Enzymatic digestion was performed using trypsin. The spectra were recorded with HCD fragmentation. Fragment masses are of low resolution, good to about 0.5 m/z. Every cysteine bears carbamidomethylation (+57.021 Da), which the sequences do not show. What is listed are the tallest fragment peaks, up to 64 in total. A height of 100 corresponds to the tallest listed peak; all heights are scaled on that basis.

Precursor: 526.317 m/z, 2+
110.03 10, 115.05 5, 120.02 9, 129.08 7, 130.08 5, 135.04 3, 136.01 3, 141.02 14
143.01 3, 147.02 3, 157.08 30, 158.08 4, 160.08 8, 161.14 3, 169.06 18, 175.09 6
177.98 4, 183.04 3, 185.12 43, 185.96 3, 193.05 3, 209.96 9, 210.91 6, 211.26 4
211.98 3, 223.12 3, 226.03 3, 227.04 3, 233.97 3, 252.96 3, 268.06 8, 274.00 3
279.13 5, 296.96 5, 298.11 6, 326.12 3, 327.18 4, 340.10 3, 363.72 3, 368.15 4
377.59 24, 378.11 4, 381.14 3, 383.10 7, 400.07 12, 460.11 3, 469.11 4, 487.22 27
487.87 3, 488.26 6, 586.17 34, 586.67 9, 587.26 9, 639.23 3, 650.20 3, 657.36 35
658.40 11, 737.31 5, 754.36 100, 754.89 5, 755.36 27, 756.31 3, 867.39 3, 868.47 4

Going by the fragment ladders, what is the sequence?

The 2+ precursor ion, m/z 526.317, has neutral mass 1050.619 Da.

y ions: C-terminus first, starting mass water plus a proton (19.018):
y1 175.09: +156.07 = R
y3 400.07: +224.98 = a gap that fits K/Q + P (order open)
y4 487.22: +87.15 = S
y5 586.17: +98.95 = V
y6 657.36: +71.19 = A
y7 754.36: +97.00 = P
y8 867.39: +113.03 = L/I
Gap between the last y ion and the whole peptide (MH+): 184.24 = a gap that fits A + L/I, or P + S (order open)

The b-ion series, read from the N-terminus, with a start of 1.007 (one proton):
b2 185.12: +184.11 = a gap that fits A + L/I, or P + S (order open)
b3 298.11: +112.99 = L/I

So far the sequence reads <gap 184.11>LPAVS<gap 224.98>R, with masses in place of the unread parts. Any L could be I.

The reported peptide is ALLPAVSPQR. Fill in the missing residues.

184.11 Da is AL, whose residues add up to 184.121.
224.98 Da is PQ, whose residues add up to 225.111.
The peptide's calculated mass is 1050.619 Da.

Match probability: 99%
Identified fragments: a_2 or y_1-H2O 157.08 | y_1 175.09 | b_2 185.12 | b_3 298.11 | y_7^2 377.59 | y_3 400.07 | y_4 487.22 | y_5 586.17 | y_6-H2O 639.23 | y_6 657.36 | y_6 isotope 658.40 | y_7-NH3 737.31 | y_7 754.36 | y_8 867.39